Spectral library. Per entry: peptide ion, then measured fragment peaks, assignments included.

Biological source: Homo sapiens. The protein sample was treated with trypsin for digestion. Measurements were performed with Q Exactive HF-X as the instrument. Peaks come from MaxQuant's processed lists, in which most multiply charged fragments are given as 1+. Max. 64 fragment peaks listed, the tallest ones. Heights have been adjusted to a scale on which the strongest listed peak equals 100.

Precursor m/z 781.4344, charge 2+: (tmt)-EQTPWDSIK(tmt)
> 110.0712 85
> 120.0807 9
> 136.0757 9
> 173.1496 7
> 175.1564 4
> 186.1529 4
> 188.1597 4
> 230.1702 84 = intact tag
> 257.1397 6
> 285.1346 4
> 301.2438 4
> 329.2400 6
> 331.2176 14 = a1+
> 343.2541 5
> 359.2124 19 = b1+
> 376.2755 44 = y1+
> 399.1665 4 = internal PWD
> 458.2809 4
> 459.2761 5 = a2+
> 484.3386 9
> 484.8401 9
> 489.3599 6 = y2+
> 494.2807 4
> 523.3438 4
> 539.3392 12
> 544.2919 4
> 560.3247 12 = a3+
> 570.3812 4
> 573.3998 4
> 576.3921 30 = y3+
> 587.4283 7
> 588.3192 21 = b3+
> 609.3086 28
> 680.3453 13
> 691.4190 6 = y4+
> 701.3666 4
> 763.3817 7
> 766.4689 6
> 838.4129 8
> 854.4459 5
> 861.5402 6
> 864.4281 18
> 882.4406 21
> 973.5359 21
> 974.5516 24 = y6+
> 986.4785 17 = b6+
> 991.5044 5
> 1001.4883 4
> 1010.7128 4
> 1019.4984 7
> 1038.7069 33
> 1073.5107 5 = b7+
> 1137.7751 9
> 1236.8081 11
> 1252.8208 6
> 1309.8433 4
> 1351.8352 5
> 1387.7260 4
> 1405.7426 33
> 1461.8817 6
> 1517.8376 7
> 1543.8501 7
> 1561.8641 100 = precursor+
> 2104.0901 5
Est. probability: 99%

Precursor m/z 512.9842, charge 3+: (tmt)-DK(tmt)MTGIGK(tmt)
> 101.0708 4
> 110.0712 46
> 112.0868 4
> 113.1152 5
> 115.0864 6
> 120.0807 15
> 136.0757 11
> 158.0923 4
> 169.1334 4
> 173.1496 9
> 175.1189 18
> 176.1593 6
> 186.1528 5
> 188.1596 5
> 213.5619 14
> 226.1185 12
> 230.1700 100 = intact tag
> 248.1803 16
> 263.1136 4
> 273.2121 9
> 301.2070 12
> 322.6906 5
> 335.9974 7
> 343.2539 7
> 345.1966 8 = b1+
> 351.7304 5 = b2++
> 367.2291 14
> 376.2753 52 = y1+
> 414.2900 6
> 433.2965 20 = y2+
> 442.3094 4
> 495.2787 8
> 504.2872 15
> 507.3166 17
> 538.8296 4
> 586.4128 25
> 594.3465 9
> 601.3860 4
> 603.4022 6 = y4+
> 616.3243 7
> 658.4071 7
> 689.4269 4
> 689.9190 27
> 690.4142 28
> 704.4520 6 = y5+
> 730.4003 5
> 763.3937 5
> 796.4514 5
> 805.4997 9 = a3+
> 923.5770 5
> 934.5417 4 = b4+
> 951.5748 10
> 991.5656 9 = b5+
> 1157.6927 8
> 1192.7509 11 = y7+
> 1220.6869 12
> 1226.7240 9
> 1235.7758 8
> 1307.7692 4
> 1380.8453 46
> 1382.8247 39
> 1492.9146 5
> 1535.9698 46
> 1536.9351 82 = precursor+
Est. probability: 99%